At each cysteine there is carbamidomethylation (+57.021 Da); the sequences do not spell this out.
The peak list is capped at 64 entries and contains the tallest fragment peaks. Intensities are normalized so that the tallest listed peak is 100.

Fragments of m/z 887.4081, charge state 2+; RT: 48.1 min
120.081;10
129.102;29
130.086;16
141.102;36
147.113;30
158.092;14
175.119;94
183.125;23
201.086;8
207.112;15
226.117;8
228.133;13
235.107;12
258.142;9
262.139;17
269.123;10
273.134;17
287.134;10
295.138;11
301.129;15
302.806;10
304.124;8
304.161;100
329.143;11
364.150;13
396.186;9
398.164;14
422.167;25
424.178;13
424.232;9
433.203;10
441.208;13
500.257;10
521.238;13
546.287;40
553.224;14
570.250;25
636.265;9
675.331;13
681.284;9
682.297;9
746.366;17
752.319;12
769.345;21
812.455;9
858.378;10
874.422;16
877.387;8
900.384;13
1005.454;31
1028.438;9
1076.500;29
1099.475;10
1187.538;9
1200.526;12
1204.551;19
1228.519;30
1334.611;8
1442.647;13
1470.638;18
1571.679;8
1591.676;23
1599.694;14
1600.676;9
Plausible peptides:
* [+26.0157]-REEEQAMQAEIEER	strong
Monoisotopic mass: 1772.7999 Da
Cleavages seen: 12 of 13
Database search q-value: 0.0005
Protein match: DNA-binding protein (hns, B4EXS1)
Position in protein: 41-54
Species: Proteus mirabilis
Precursor neutral mass: 1772.802 Da
Fragment ions:
m/z 175.119: y1
m/z 304.161: y2
m/z 433.203: y3
m/z 546.287: y4
m/z 675.331: y5
m/z 746.366: y6
m/z 874.422: y7
m/z 1005.454: y8
m/z 1076.500: y9
m/z 1204.551: y10
m/z 1591.676: y13
m/z 183.125: b1
m/z 441.208: b3
m/z 570.250: b4
m/z 769.345: b6
m/z 900.384: b7
m/z 1028.438: b8
m/z 1099.475: b9
m/z 1228.519: b10
m/z 1470.638: b12
m/z 1599.694: b13
m/z 158.092: y1-NH3
m/z 287.134: y2-NH3
m/z 1187.538: y10-NH3
m/z 295.138: b2-NH3
m/z 424.178: b3-NH3
m/z 553.224: b4-NH3
m/z 681.284: b5-NH3
m/z 752.319: b6-NH3
m/z 1200.526: a10
m/z 1442.647: a12
m/z 201.086: int. AE
m/z 329.143: int. EQA

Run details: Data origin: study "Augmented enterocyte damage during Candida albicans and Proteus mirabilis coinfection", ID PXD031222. Organisms in this study: Candida albicans and Proteus mirabilis HI4320. Sample details: strain: HI4320; medium: KBM cell culture medium; treatment: none (unconditioned medium); time: 5 h. Peptides were generated by digestion with trypsin. Measured on Q Exactive HF.